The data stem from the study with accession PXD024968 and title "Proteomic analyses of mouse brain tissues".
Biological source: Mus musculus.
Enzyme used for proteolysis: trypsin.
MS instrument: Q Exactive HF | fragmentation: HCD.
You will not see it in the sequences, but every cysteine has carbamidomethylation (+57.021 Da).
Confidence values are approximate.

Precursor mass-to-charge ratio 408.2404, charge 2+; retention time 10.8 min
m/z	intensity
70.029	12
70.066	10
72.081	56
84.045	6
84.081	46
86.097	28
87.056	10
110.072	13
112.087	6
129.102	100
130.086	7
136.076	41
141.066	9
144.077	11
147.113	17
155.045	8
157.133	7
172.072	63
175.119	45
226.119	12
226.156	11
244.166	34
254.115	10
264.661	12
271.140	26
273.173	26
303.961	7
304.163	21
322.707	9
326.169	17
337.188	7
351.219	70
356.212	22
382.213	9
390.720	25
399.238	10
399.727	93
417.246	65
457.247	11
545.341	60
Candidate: NGVKIER
Estimated probability: 99%
Formula: C34H62N12O11
Calculated monoisotopic mass: 814.4661 Da
Precursor mass error: +0.2 ppm
Explained intensity: 66%
From protein: Titin (Ttn, A2ASS6)
Measured neutral mass: 814.466 Da
Stretches of unproven order: none
Explained peaks: 72.081 -> immonium V, 84.045 -> immonium E-H2O, 84.081 -> immonium K-NH3, 86.097 -> immonium L/I, 87.056 -> a1, 112.087 -> immonium R-NH3, 144.077 -> a2, 155.045 -> b2-NH3, 172.072 -> b2, 175.119 -> y1, 254.115 -> b3-NH3, 264.661 -> y4-NH3^2, 271.140 -> b3, 273.173 -> y4^2, 304.163 -> y2, 322.707 -> y5^2, 351.219 -> y6^2, 382.213 -> b4-NH3, 399.238 -> b4, 399.727 -> precursor-NH3^2, 417.246 -> y3, 545.341 -> y4